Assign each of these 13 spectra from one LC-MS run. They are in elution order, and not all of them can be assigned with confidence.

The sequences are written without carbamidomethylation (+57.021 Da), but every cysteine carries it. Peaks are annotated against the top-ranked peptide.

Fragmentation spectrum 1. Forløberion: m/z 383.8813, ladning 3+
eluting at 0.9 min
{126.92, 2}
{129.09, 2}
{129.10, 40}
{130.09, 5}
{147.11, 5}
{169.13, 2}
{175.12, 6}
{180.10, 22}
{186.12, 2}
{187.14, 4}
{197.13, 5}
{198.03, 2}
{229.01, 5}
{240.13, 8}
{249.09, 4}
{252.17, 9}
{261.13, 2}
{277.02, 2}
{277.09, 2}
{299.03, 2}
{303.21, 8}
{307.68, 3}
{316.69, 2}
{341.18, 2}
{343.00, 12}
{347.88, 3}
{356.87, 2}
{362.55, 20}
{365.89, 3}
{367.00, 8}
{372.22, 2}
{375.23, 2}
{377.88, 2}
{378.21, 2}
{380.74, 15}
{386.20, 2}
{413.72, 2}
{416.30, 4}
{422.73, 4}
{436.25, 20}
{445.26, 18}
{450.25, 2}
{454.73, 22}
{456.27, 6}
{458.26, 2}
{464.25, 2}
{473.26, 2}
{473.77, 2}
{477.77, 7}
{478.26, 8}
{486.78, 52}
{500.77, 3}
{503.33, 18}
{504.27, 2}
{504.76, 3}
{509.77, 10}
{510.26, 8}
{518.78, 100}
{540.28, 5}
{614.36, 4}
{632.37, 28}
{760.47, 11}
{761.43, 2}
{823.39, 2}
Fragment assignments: 147.11 y1; 303.21 y2; 416.30 y3; 503.33 y4; 252.17 y4 2+; 632.37 y5; 316.69 y5 2+; 760.47 y6; 380.74 y6 2+; 445.26 y7 2+; 518.78 y8 2+; 261.13 b2; 129.10 y1-H2O; 130.09 y1-NH3; 614.36 y5-H2O; 307.68 y5-H2O 2+; 372.22 y6-NH3 2+; 436.25 y7-H2O 2+; 486.78 y8-CH4SO 2+; 509.77 y8-H2O 2+; 510.26 y8-NH3 2+; 197.13 b2-CH4SO; 362.55 precursor-CH4SO 3+; 377.88 precursor-H2O 3+; 378.21 precursor-NH3 3+; 249.09 int(M(+15.99)E-CO); 277.09 int(M(+15.99)E)
Likeliest peptide: IM(+15.99)EKESLRK
Estimated probability: 0.99
Lower-ranked matches: none
Modifications: oxidation on M2; Cleavages seen: 8 of 8

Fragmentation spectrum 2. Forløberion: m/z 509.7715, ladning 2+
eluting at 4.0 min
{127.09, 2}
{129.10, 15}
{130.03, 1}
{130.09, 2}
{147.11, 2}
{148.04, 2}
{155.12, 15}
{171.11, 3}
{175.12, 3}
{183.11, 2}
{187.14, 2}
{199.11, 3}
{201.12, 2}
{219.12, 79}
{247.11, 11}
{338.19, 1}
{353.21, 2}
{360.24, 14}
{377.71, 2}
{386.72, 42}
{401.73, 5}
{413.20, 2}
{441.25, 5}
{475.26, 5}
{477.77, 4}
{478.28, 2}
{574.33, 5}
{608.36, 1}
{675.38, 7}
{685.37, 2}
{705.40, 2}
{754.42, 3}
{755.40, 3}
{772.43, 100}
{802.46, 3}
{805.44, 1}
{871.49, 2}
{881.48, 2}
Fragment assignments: 175.12 y1; 360.24 y3; 475.26 y4; 574.33 y5; 675.38 y6; 338.19 y6 2+; 772.43 y7; 386.72 y7 2+; 871.49 y8; 247.11 b2; 754.42 y7-H2O; 755.40 y7-NH3; 377.71 y7-H2O 2+; 183.11 b2-CH4SO; 219.12 a2; 477.77 precursor-CH4SO 2+; 171.11 int(PT-CO); 199.11 int(PT); 201.12 int(TV); 413.20 int(PTVD)
Likeliest peptide: M(+15.99)VPTVDKGR
Estimated probability: 0.99
Lower-ranked matches: none
Modifications: oxidation on M1; Cleavages seen: 7 of 8

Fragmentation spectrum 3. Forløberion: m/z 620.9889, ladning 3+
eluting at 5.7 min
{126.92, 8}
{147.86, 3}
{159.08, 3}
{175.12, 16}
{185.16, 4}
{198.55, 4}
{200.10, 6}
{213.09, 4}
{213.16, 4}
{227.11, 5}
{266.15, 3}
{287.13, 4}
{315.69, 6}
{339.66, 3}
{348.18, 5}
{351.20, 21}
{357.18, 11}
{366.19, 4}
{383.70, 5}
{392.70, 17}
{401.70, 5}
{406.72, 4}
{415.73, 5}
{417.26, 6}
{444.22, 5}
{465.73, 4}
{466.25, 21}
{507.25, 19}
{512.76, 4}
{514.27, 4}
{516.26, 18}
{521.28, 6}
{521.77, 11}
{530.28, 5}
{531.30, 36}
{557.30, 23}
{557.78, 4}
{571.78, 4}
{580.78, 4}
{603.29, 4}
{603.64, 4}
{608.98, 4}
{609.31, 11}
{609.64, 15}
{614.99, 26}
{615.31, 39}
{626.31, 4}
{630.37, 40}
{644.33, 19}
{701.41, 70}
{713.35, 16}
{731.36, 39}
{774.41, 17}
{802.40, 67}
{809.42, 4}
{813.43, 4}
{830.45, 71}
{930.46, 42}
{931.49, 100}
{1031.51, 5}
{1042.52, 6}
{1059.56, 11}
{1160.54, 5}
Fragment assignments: 175.12 y1; 417.26 y3; 531.30 y4; 266.15 y4 2+; 630.37 y5; 315.69 y5 2+; 701.41 y6; 351.20 y6 2+; 830.45 y7; 415.73 y7 2+; 931.49 y8; 466.25 y8 2+; 1059.56 y9; 530.28 y9 2+; 609.31 y11 2+; 809.42 y15 2+; 444.22 b4; 557.30 b5; 644.33 b6; 731.36 b7; 366.19 b7 2+; 802.40 b8; 401.70 b8 2+; 930.46 b9; 465.73 b9 2+; 1031.51 b10; 516.26 b10 2+; 1160.54 b11; 580.78 b11 2+; 514.27 y4-NH3; 813.43 y7-NH3; 406.72 y7-H2O 2+; 1042.52 y9-NH3; 521.28 y9-H2O 2+; 521.77 y9-NH3 2+; 227.11 b2-NH3; 626.31 b6-H2O; 713.35 b7-H2O; 357.18 b7-H2O 2+; 392.70 b8-H2O 2+; 507.25 b10-H2O 2+; 571.78 b11-H2O 2+; 774.41 a8; 614.99 precursor-H2O 3+; 615.31 precursor-NH3 3+; 159.08 int(SA); 200.10 int(AQ); 287.13 int(SAQ)
Likeliest peptide: SREALSSAQTEAVNNKR
Estimated probability: 0.99
Lower-ranked matches: none
Modifications: none; Cleavages seen: 13 of 16

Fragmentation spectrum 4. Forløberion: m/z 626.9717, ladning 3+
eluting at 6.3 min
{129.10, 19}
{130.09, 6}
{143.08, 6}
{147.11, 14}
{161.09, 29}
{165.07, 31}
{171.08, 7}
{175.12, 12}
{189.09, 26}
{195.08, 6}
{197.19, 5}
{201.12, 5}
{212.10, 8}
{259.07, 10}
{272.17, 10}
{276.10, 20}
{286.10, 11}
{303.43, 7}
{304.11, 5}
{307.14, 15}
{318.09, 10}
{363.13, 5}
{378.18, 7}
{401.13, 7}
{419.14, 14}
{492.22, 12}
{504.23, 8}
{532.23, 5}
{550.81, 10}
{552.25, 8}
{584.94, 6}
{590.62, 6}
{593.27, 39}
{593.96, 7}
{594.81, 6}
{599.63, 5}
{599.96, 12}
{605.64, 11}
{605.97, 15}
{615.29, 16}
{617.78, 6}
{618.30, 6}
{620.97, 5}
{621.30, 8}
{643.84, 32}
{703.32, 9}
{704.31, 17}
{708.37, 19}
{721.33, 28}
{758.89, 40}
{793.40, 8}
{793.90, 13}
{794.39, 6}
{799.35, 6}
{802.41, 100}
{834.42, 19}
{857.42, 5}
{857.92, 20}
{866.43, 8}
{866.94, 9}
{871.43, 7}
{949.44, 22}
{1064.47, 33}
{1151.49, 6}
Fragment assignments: 175.12 y1; 550.81 y9 2+; 643.84 y11 2+; 708.37 y12 2+; 758.89 y13 2+; 802.41 y14 2+; 276.10 b2; 363.13 b3; 793.40 y14-H2O 2+; 793.90 y14-NH3 2+; 857.42 y15-H2O 2+; 857.92 y15-NH3 2+; 212.10 b2-CH4SO; 259.07 b2-NH3; 605.64 precursor-CH4SO 3+; 620.97 precursor-H2O 3+; 621.30 precursor-NH3 3+; 605.97 precursor-CH4SO 3+ isotope
Likeliest peptide: M(+15.99)QSTEGEAEKQALRER
Estimated probability: 0.90
Lower-ranked matches: none
Modifications: oxidation on M1; Cleavages seen: 6 of 15

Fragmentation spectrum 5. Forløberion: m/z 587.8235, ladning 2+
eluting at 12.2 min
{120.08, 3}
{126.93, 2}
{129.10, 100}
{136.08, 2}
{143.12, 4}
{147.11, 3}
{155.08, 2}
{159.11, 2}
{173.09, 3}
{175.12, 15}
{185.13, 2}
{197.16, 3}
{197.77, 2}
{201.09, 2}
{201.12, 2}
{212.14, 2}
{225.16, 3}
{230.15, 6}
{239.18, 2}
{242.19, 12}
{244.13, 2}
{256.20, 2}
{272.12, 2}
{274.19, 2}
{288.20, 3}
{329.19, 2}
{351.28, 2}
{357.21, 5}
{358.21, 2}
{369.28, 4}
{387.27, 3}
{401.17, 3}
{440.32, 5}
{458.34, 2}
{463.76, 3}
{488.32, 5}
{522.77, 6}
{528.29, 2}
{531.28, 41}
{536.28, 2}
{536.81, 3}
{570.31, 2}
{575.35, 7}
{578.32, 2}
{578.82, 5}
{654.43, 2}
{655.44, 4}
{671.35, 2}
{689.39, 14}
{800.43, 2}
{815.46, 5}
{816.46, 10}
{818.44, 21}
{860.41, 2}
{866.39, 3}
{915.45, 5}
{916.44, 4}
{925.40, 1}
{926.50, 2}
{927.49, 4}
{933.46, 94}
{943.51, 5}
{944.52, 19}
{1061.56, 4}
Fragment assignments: 175.12 y1; 288.20 y2; 488.32 y4; 575.35 y5; 689.39 y6; 818.44 y7; 933.46 y8; 1061.56 y9; 531.28 y9 2+; 242.19 b2; 357.21 b3; 800.43 y7-H2O; 915.45 y8-H2O; 916.44 y8-NH3; 522.77 y9-NH3 2+; 225.16 b2-NH3; 578.82 precursor-H2O 2+; 201.12 int(SL); 244.13 int(KD)
Likeliest peptide: LKDENSSLLR
Estimated probability: 0.99
Lower-ranked matches: none
Modifications: none; Cleavages seen: 8 of 9

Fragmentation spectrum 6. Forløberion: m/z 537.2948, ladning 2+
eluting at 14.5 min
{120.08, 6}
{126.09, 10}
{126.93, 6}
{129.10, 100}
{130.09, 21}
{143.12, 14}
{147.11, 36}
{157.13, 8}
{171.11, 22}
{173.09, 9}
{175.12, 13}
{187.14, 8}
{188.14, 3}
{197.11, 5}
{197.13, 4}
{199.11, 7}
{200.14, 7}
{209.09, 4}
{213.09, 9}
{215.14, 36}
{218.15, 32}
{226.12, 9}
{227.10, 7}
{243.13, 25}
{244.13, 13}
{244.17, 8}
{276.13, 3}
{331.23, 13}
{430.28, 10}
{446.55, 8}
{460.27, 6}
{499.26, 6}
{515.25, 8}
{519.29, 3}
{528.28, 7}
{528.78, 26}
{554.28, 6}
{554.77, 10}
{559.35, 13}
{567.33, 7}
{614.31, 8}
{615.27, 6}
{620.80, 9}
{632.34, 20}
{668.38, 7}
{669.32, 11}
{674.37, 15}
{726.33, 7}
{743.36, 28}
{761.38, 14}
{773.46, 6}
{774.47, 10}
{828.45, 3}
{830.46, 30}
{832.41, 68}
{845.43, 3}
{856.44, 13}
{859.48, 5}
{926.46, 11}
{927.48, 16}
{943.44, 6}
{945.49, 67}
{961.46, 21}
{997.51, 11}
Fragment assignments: 147.11 y1; 218.15 y2; 331.23 y3; 460.27 y4; 559.35 y5; 674.37 y6; 830.46 y8; 945.49 y9; 244.13 b2; 515.25 b5; 614.31 b6; 743.36 b7; 856.44 b8; 927.48 b9; 129.10 y1-H2O; 130.09 y1-NH3; 200.14 y2-H2O; 226.12 b2-H2O; 227.10 b2-NH3; 726.33 b7-NH3; 528.28 precursor-H2O 2+; 528.78 precursor-NH3 2+
Likeliest peptide: KDGVDVEIAK
Estimated probability: 0.99
Lower-ranked matches: none
Modifications: none; Cleavages seen: 8 of 9

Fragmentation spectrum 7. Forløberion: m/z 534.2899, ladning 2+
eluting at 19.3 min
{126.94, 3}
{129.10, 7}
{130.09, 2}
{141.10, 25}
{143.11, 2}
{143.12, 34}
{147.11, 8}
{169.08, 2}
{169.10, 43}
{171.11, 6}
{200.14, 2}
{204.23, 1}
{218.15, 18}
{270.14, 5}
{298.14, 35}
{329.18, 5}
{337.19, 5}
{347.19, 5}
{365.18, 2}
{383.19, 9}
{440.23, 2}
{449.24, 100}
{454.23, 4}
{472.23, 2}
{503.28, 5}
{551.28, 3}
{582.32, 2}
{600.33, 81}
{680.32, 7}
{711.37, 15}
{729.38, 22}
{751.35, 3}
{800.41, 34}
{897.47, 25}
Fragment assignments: 147.11 y1; 218.15 y2; 347.19 y3; 503.28 y5; 600.33 y6; 729.38 y7; 800.41 y8; 897.47 y9; 449.24 y9 2+; 171.11 b2; 129.10 y1-H2O; 130.09 y1-NH3; 200.14 y2-H2O; 329.18 y3-H2O; 582.32 y6-H2O; 711.37 y7-H2O; 440.23 y9-H2O 2+; 143.12 a2; 141.10 int(PA-CO); 169.10 int(PA); 298.14 int(PAE); 383.19 int(EPGV); 454.23 int(PGVEA); 551.28 int(PAEPGV)
Likeliest peptide: GIPAEPGVEAK
Estimated probability: 0.99
Lower-ranked matches: none
Modifications: none; Cleavages seen: 8 of 10

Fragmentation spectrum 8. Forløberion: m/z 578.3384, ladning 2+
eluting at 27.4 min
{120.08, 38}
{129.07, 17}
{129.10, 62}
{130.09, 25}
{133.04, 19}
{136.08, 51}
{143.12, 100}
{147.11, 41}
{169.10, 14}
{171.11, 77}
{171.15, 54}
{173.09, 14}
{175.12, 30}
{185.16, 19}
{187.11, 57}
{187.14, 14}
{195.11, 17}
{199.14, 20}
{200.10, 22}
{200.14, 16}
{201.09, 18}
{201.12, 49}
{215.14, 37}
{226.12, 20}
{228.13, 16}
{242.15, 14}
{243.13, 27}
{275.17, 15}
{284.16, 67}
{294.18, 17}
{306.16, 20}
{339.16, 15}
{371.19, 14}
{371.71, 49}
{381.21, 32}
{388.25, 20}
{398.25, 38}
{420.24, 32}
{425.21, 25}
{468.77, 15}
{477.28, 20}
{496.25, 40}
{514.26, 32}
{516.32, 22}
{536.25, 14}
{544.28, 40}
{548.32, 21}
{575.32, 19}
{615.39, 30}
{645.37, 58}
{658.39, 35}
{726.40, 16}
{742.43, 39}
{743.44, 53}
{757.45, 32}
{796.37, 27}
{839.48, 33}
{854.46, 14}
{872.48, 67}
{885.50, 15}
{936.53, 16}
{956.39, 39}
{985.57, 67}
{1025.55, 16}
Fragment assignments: 147.11 y1; 275.17 y2; 388.25 y3; 516.32 y4; 615.39 y5; 743.44 y6; 872.48 y7; 985.57 y8; 171.11 b2; 129.10 y1-H2O; 130.09 y1-NH3; 143.12 a2; 371.19 int(LEQ)
Likeliest peptide: AVLEQVQLQK
Estimated probability: 0.99
Lower-ranked matches: none
Modifications: none; Cleavages seen: 8 of 9

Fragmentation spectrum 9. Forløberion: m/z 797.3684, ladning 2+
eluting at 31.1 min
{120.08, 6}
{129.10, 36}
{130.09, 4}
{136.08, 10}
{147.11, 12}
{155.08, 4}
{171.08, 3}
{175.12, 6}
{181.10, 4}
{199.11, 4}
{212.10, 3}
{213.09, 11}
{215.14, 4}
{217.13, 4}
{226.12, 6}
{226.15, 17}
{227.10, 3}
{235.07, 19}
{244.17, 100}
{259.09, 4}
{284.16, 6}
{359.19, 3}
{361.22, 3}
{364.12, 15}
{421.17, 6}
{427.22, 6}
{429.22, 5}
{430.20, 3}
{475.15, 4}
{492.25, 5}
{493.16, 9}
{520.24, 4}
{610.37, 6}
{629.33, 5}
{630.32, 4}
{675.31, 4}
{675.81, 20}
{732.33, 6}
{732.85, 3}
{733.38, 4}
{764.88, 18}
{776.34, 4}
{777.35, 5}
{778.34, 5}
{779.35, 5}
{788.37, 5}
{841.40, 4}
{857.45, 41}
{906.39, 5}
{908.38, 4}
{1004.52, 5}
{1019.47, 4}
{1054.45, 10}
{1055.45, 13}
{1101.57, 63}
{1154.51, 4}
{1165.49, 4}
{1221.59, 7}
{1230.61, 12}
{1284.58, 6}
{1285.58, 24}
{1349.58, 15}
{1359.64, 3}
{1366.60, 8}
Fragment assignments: 175.12 y1; 361.22 y3; 857.45 y8; 1004.52 y9; 1101.57 y10; 1230.61 y11; 1359.64 y12; 235.07 b2; 364.12 b3; 493.16 b4; 171.08 b2-CH4SO; 475.15 b4-H2O; 120.08 immonium F
Likeliest peptide: M(+15.99)SEEPFPGNVESVR
Estimated probability: 0.99
Lower-ranked matches: none
Modifications: oxidation on M1; Cleavages seen: 7 of 13

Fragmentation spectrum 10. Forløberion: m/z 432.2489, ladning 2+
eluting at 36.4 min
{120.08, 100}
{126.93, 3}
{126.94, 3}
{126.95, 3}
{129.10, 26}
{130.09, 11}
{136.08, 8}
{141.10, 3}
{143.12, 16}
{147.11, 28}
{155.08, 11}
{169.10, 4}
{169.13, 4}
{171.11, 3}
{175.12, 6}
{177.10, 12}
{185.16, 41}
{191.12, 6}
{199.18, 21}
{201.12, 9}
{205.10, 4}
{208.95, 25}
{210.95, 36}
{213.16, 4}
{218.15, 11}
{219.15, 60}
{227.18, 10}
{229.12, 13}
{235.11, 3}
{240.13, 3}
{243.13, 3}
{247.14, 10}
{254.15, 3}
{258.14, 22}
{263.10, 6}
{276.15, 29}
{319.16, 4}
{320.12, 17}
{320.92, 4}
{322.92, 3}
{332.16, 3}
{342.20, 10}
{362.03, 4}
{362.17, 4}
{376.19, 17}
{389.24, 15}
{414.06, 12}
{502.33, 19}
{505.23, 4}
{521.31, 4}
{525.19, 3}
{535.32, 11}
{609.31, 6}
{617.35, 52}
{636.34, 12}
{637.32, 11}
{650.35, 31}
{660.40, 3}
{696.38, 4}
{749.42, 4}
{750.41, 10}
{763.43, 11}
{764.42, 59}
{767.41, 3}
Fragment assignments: 147.11 y1; 276.15 y2; 389.24 y3; 502.33 y4; 617.35 y5; 764.42 y6; 247.14 b2; 362.17 b3; 129.10 y1-H2O; 130.09 y1-NH3; 258.14 y2-H2O; 219.15 a2; 199.18 int(LI-CO); 201.12 int(DL-CO); 227.18 int(LI); 229.12 int(DL); 235.11 int(FD-CO); 243.13 int(IE); 263.10 int(FD); 342.20 int(DLI); 376.19 int(FDL); 120.08 immonium F
Likeliest peptide: VFDLIEK
Estimated probability: 0.40
Lower-ranked matches: VFDLLEK (prob. 0.40); VFLDIEK (prob. 0.15)

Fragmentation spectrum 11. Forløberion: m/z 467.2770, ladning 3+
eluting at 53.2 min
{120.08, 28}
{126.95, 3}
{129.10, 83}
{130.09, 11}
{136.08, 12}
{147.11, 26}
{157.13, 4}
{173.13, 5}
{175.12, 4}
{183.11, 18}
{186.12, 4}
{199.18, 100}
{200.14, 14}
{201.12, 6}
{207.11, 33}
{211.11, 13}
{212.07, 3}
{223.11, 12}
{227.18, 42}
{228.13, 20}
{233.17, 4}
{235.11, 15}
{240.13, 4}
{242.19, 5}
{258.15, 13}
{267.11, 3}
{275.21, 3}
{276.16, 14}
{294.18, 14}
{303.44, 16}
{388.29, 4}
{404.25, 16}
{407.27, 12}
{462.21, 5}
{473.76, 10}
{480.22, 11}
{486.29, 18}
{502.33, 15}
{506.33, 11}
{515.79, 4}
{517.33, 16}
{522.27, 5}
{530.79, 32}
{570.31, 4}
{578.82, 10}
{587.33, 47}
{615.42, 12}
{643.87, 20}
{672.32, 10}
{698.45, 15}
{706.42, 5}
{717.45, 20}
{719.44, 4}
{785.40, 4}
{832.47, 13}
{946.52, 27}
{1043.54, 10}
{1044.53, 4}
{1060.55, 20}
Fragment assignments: 147.11 y1; 276.16 y2; 404.25 y3; 517.33 y4; 717.45 y6; 832.47 y7; 946.52 y8; 473.76 y8 2+; 1060.55 y9; 530.79 y9 2+; 587.33 y10 2+; 643.87 y11 2+; 227.18 b2; 129.10 y1-H2O; 130.09 y1-NH3; 258.15 y2-H2O; 1043.54 y9-NH3; 522.27 y9-NH3 2+; 578.82 y10-NH3 2+; 199.18 a2; 173.13 int(SL-CO); 183.11 int(SL-H2O); 200.14 int(LN-CO); 201.12 int(SL); 228.13 int(LN); 242.19 int(LK)
Likeliest peptide: ILLNNDSLLKEK
Estimated probability: 0.99
Lower-ranked matches: none
Modifications: none; Cleavages seen: 10 of 11

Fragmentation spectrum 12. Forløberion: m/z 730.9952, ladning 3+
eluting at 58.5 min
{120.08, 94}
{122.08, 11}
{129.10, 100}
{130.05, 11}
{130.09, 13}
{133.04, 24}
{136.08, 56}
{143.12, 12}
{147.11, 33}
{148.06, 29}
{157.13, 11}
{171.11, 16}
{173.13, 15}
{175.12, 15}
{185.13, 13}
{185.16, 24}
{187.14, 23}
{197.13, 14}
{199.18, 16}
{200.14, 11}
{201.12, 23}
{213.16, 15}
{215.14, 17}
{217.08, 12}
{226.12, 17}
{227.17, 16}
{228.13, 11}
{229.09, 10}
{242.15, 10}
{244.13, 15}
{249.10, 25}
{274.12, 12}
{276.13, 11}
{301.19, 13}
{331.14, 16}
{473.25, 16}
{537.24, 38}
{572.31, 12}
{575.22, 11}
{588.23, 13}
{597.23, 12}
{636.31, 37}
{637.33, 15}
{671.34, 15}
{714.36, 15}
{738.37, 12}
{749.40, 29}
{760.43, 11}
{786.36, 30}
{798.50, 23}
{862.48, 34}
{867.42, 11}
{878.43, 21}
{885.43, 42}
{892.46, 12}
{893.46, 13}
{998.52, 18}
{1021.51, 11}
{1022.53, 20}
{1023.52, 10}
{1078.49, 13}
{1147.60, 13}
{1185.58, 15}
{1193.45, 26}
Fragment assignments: 148.06 y1; 249.10 y2; 671.34 y5; 786.36 y6; 885.43 y7; 998.52 y8; 171.11 b2; 331.14 b3; 575.22 b5; 1193.45 b10; 597.23 b10 2+; 130.05 y1-H2O; 867.42 y7-H2O; 588.23 b10-H2O 2+; 143.12 a2; 120.08 immonium F; 133.04 immonium C(cam)
Likeliest peptide: LGCEDCKNSEIVDKFFTE
Estimated probability: 0.99
Lower-ranked matches: none
Modifications: only the fixed ones; Cleavages seen: 9 of 17

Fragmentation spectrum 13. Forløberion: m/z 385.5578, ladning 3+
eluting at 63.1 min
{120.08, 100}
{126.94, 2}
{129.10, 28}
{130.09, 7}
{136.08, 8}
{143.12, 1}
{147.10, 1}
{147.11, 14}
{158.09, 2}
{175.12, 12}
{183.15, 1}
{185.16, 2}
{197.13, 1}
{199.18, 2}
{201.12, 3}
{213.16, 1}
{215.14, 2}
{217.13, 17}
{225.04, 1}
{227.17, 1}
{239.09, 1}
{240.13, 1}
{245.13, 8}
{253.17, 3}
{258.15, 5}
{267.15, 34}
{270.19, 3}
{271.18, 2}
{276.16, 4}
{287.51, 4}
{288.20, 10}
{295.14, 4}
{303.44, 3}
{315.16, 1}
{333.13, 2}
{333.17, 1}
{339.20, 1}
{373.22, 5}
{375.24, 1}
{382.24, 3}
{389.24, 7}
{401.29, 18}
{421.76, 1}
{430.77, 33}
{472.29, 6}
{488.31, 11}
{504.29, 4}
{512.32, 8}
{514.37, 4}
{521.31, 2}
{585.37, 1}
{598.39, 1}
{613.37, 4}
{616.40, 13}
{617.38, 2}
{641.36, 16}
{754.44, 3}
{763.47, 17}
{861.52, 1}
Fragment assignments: 147.11 y1; 276.16 y2; 389.24 y3; 488.31 y4; 616.40 y5; 763.47 y6; 382.24 y6 2+; 430.77 y7 2+; 287.51 y7 3+; 504.29 y8 2+; 295.14 b2; 129.10 y1-H2O; 130.09 y1-NH3; 258.15 y2-H2O; 598.39 y5-H2O; 421.76 y7-H2O 2+; 267.15 a2; 185.16 int(VI-CO); 213.16 int(VI); 217.13 int(FP-CO); 245.13 int(FP); 373.22 int(PFK); 375.24 int(FKV); 472.29 int(PFKV); 585.37 int(PFKVI); 120.08 immonium F
Likeliest peptide: FFPFKVIEK
Estimated probability: 0.99
Lower-ranked matches: none
Modifications: none; Cleavages seen: 8 of 8

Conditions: The material is from Stylophora pistillata. The study asks how two pocilloporid corals, Stylophora pistillata and Pocillopora damicornis, adjust their proteomes to ocean acidification. Colonies were kept for about two months in seawater at control (~480 ppm), moderate (~940 ppm) or high (~2800 ppm) pCO2, and whole-body tissue was analysed by label-free quantitative proteomics with three or more replicates per species and treatment. Digest: trypsin. Ions fragmented via HCD.